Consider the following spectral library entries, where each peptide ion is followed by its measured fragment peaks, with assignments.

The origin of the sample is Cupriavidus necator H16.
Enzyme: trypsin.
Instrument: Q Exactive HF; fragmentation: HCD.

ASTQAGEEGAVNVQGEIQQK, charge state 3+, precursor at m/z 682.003
147.113; 9 = y1+ | 159.077; 7 = b2+ | 186.124; 19 = internal VN-CO
187.071; 8 = internal GE | 212.103; 7 = internal TQ-H2O | 214.119; 25 = internal VN
228.134; 9 = internal VQ | 230.114; 13 = internal TQ | 242.113; 9 = b3-H2O+
257.161; 8 = y2-H2O+ | 258.109; 7 = internal AGE | 258.145; 11 = y2-NH3+
275.171; 15 = y2+ | 352.161; 6 | 370.173; 7 = b4-H2O+
385.219; 14 = y3-H2O+ | 386.202; 18 = y3-NH3+ | 388.184; 7 = b4+
403.230; 17 = y3+ | 406.717; 9 = y7-H2O++ | 428.214; 6 = internal QGEI
459.220; 13 = b5+ | 516.314; 21 = y4+ | 645.285; 6 = b7+
645.357; 9 = y5+ | 702.378; 100 = y6+ | 774.326; 6 = b8+
812.427; 13 = y7-H2O+ | 813.412; 51 = y7-NH3+ | 830.437; 54 = y7+
831.348; 15 = b9+ | 866.362; 10 | 884.372; 14 = b10-H2O+
902.385; 28 = b10+ | 929.505; 26 = y8+ | 983.443; 6 = b11-H2O+
1001.453; 12 = b11+ | 1026.522; 8 = y9-NH3+ | 1043.548; 32 = y9+
1115.496; 11 = b12+
Confidence: 99%

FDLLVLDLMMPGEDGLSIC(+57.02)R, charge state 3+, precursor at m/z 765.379
175.119; 7 = y1+ | 197.129; 7 | 229.118; 9 = internal DL
263.103; 9 = b2+ | 284.124; 10 = internal PGE | 335.150; 6 = y2+
342.202; 11 = internal DLL | 360.158; 8 = internal DLM | 376.187; 18 = b3+
379.209; 8 | 399.151; 14 = internal PGED | 413.202; 9
441.271; 10 = internal DLLV | 448.234; 6 = y3+ | 478.277; 9
482.224; 17 | 489.271; 9 = b4+ | 500.235; 11
535.266; 27 = y4+ | 543.256; 6 = y10-H2O++ | 552.261; 66 = y10++
577.346; 6 | 588.339; 10 = b5+ | 595.309; 8
617.781; 9 = y11++ | 690.431; 8 | 705.371; 33 = y6+
805.457; 22 | 816.450; 16 = b7+ | 820.398; 20 = y7+
841.433; 7 | 918.541; 27 | 929.536; 11 = b8+
947.493; 7 | 949.437; 9 = y8+ | 1006.462; 30 = y9+
1031.625; 9 | 1103.515; 100 = y10+ | 1118.658; 10
1234.554; 11 = y11+
Confidence: 99%